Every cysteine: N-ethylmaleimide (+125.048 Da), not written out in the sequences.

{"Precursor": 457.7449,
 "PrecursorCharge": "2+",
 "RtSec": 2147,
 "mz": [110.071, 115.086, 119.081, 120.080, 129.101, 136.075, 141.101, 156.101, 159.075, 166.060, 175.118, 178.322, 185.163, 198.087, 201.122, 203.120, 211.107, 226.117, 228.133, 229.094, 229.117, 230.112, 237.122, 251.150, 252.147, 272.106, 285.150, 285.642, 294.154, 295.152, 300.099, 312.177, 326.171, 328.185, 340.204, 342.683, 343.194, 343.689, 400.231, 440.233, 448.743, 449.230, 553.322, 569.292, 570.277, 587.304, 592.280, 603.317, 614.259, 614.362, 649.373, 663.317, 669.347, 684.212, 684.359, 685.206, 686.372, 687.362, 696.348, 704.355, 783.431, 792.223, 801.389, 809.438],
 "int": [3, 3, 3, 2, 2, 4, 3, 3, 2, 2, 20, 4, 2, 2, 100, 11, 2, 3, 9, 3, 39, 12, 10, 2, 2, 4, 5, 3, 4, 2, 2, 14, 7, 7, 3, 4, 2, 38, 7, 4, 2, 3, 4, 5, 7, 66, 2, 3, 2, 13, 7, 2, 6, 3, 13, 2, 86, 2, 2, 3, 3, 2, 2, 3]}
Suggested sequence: DIVQFHR (95%)
Elemental formula: C41H63N13O11 | Mass error: -1.9 ppm | Intensity explained: 72% | Bonds covered: 5 of 6 | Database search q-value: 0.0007
Matched peaks: [(201.12, "a2"), (686.37, "y5"), (587.30, "y4"), (229.12, "b2"), (343.69, "y5^2+"), (175.12, "y1"), (312.18, "y2"), (228.13, "int VQ"), (328.19, "b3"), (400.23, "y6^2+"), (570.28, "y4-17"), (669.35, "y5-17"), (569.29, "y4-18"), (294.15, "y4^2+"), (110.07, "H immonium"), (603.32, "b5"), (449.23, "p-17^2+"), (285.64, "y4-17^2+"), (211.11, "b2-18"), (295.15, "y2-17"), (448.74, "p-18^2+"), (120.08, "F immonium")]

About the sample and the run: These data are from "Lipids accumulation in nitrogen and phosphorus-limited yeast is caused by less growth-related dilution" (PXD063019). Species in the dataset: Yarrowia lipolytica and Rhodotorula toruloides. Experimental condition: strain: IFO0880; material: cells; method: label-free data-dependent acquisition, Orbitrap Fusion Lumos. The protease here was trypsin. Ion dissociation was performed by HCD.